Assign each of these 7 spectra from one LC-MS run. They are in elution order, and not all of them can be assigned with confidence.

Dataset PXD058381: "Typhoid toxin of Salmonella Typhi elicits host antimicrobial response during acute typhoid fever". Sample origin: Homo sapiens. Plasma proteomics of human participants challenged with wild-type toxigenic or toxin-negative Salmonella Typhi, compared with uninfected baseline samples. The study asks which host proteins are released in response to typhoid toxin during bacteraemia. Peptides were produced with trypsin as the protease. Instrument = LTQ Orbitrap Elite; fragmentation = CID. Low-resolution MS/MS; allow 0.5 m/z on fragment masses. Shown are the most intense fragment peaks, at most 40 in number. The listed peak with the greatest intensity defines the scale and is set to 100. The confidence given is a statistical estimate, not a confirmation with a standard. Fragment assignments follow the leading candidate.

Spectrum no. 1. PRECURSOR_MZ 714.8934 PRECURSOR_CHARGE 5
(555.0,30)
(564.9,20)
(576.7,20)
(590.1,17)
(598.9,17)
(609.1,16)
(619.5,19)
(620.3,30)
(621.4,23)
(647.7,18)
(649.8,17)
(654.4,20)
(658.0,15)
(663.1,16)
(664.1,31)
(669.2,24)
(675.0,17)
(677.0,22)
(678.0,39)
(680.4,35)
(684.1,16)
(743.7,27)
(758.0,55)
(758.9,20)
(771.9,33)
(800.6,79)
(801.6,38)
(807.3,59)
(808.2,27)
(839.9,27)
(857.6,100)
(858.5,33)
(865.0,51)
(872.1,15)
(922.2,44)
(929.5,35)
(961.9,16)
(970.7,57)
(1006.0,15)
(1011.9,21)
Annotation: 598.9 -> y10++ | 800.6 -> y14++ | 922.2 -> y16++ +EN(deam) | 564.9 -> b9++ | 678.0 -> b11++ +LI | 758.0 -> b12++ +C(cam) | 807.3 -> b13++ +V
Candidates, best first:
- NC(cam)ETHKDDQLIC(cam)VNEN(deam)GGC(cam)EQYC(cam)SDHTGTK: 40%
- NC(cam)ETHKDDQLIC(cam)VN(deam)ENGGC(cam)EQYC(cam)SDHTGTK: 35%
- NC(cam)ETHKDDQLIC(cam)VNENGGC(cam)EQYC(cam)SDHTGTK isolated at M+1: 5%
- something unlisted: 20%
Source protein: Coagulation factor VII (F7, P08709); Protein positions: 140-169

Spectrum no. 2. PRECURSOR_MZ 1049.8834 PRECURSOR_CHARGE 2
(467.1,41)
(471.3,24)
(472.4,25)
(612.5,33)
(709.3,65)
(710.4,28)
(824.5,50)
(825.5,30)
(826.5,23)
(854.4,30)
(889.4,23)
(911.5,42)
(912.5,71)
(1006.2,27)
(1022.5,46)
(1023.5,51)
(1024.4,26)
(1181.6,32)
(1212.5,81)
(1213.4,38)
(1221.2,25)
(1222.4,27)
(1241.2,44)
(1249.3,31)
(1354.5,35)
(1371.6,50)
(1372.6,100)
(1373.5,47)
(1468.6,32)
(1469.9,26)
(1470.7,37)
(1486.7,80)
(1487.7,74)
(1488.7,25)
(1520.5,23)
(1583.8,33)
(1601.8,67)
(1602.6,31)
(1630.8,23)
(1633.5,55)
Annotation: no assignments
Candidates, best first: no confident match

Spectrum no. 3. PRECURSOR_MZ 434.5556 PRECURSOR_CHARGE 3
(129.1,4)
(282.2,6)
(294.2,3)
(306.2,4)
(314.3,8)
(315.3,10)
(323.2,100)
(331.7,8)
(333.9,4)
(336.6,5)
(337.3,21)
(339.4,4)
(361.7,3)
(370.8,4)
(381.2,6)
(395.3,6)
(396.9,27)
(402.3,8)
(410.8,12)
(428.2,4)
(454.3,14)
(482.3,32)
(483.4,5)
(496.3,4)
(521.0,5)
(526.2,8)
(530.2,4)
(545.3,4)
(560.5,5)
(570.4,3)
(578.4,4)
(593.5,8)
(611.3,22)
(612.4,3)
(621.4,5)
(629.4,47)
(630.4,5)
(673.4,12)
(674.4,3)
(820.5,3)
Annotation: 294.2 -> y2 +FK | 395.3 -> y3 +T | 482.3 -> y4 +S | 629.4 -> y5 +F | 315.3 -> y5++ | 526.2 -> b5 | 673.4 -> b6 +F | 337.3 -> b6++ | 820.5 -> b7 +F | 410.8 -> b7++ | 454.3 -> b8++ +S | 578.4 -> b10++ +TF | 129.1 -> y1-H2O | 611.3 -> y5-H2O | 483.4 -> y4 iso1 | 630.4 -> y5 iso1 | 674.4 -> b6 iso1
Candidates, best first:
- D(-h2o)KVNSFFSTFK: 45%
- DKVNS(-h2o)FFSTFK: 40%
- something unlisted: 15%
Same sequence; the site is what is uncertain.
Source protein: Apolipoprotein A-IV (APOA4, P06727); Protein positions: 349-359

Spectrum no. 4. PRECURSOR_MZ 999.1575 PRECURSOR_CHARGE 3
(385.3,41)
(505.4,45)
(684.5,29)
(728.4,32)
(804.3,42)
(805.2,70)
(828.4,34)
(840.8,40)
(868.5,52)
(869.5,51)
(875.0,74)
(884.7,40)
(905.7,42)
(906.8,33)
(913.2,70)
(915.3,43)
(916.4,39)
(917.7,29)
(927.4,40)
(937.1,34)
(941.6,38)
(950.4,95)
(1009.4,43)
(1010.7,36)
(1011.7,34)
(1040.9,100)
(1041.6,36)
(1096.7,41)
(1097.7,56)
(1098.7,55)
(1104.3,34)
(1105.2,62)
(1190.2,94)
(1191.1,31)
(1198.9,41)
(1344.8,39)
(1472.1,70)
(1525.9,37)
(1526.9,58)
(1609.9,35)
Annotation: 1009.4 -> y9 | 505.4 -> y9++ | 1096.7 -> y10 +S | 884.7 -> y16++ | 1104.3 -> y20++ | 828.4 -> b16++ | 950.4 -> b18++ +ED | 684.5 -> y6-H2O
Candidates, best first:
- GMADQDGLKPTIDKPSEDSPPLEMLGPR isolated at M+1: 25%
- GMADQ(deam)DGLKPTIDKPSEDSPPLEMLGPR: 10%
- something unlisted: 65%

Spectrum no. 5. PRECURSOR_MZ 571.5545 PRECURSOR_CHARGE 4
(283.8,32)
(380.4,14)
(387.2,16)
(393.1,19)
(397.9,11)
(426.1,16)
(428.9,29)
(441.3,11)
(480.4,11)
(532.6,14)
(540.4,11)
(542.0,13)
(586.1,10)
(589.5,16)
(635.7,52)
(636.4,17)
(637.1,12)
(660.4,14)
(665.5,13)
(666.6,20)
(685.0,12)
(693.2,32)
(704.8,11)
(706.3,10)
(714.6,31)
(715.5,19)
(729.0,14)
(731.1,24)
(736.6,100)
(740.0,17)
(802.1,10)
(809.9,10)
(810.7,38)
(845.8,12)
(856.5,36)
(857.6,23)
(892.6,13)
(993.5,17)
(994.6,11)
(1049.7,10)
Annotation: 387.2 -> y3 +PDR | 660.4 -> y5 +C(cam)L | 856.5 -> y7 +PV | 428.9 -> y7++ | 993.5 -> y8 +H | 635.7 -> y10++ +YI | 693.2 -> y11++ +D | 736.6 -> y12++ +S | 809.9 -> y13++ +F | 540.4 -> y13+++ | 845.8 -> y14++ +A | 665.5 -> b6 | 589.5 -> b10++ | 714.6 -> b12++ +IH | 892.6 -> b15++ +PVC(cam) | 637.1 -> b11-H2O++ | 380.4 -> y6++ or b3-H2O | 857.6 -> y7 iso1 | 994.6 -> y8 iso1
Candidates, best first:
- (fo)-LKKPVAFSDYIHPVC(cam)LPDR: 80%
- something unlisted: 20%

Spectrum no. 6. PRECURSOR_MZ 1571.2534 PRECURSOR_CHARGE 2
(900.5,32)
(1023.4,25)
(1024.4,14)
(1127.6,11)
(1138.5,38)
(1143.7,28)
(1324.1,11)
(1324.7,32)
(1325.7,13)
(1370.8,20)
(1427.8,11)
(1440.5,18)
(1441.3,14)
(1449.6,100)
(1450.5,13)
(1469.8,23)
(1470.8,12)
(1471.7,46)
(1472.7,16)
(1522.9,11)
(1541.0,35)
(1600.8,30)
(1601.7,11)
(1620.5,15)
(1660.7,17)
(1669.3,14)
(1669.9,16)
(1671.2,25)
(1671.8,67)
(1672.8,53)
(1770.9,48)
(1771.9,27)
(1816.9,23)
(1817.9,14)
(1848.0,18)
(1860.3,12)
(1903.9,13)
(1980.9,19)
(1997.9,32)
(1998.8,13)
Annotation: 1023.4 -> y10 | 1138.5 -> y11 +D | 1324.7 -> y13 +SV | 1471.7 -> y14 +F | 1600.8 -> y15 +E | 1671.8 -> y16 +A | 1770.9 -> y17 +V | 1997.9 -> y19 +NI | 1449.6 -> y27++ | 900.5 -> b8 | 1143.7 -> b10 +QD | 1370.8 -> b12 +NI | 1469.8 -> b13 +V | 1541.0 -> b14 +A | 1669.9 -> b15 +E | 1816.9 -> b16 +F | 1903.9 -> b17 +S | 1980.9 -> y19-NH3 | 1522.9 -> b14-H2O | 1024.4 -> y10 iso1 | 1325.7 -> y13 iso1 | 1470.8 -> b13 iso1 | 1472.7 -> y14 iso1 | 1601.7 -> y15 iso1 | 1672.8 -> y16 iso1 | 1771.9 -> y17 iso1 | 1817.9 -> b16 iso1 | 1998.8 -> y19 iso1
Candidates, best first:
- KDPEGLFLQDNIVAEFSVDETGQMSATAK isolated at M+1: 70%
- KDPEGLFLQDNIVAEFSVDETGQ(deam)MSATAK: 15%
- something unlisted: 15%
The extra dalton could be deamidation or an isotope peak.
Source protein: Retinol-binding protein 4 (RBP4, P02753); Protein positions: 48-76

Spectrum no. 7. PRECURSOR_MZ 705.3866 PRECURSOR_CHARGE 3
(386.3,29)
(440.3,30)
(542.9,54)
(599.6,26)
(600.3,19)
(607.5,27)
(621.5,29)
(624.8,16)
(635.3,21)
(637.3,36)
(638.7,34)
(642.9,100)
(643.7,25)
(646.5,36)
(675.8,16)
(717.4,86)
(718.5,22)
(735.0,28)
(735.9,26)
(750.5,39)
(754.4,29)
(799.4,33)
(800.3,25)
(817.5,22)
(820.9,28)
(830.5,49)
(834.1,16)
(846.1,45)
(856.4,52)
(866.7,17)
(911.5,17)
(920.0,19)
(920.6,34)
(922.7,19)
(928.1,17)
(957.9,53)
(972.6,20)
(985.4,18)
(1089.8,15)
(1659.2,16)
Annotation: 646.5 -> y5 | 717.4 -> y6 +A | 830.5 -> y7 +L | 621.5 -> y11++ | 957.9 -> y17++ | 972.6 -> b9 | 607.5 -> b11++ +IQ | 642.9 -> b12++ +A | 735.0 -> b14++ +LA | 799.4 -> b15++ +E | 856.4 -> b16++ +L | 920.6 -> b17++ +E | 386.3 -> y3-H2O | 911.5 -> b17-H2O++ | 718.5 -> y6 iso1
Candidates, best first:
- SLPLLM(ox)DSVIQALAELEQK: 90%
Theoretical neutral mass: 2113.1341 Da; Source protein: N-acetylmuramoyl-L-alanine amidase (PGLYRP2, Q96PD5); Protein positions: 22-40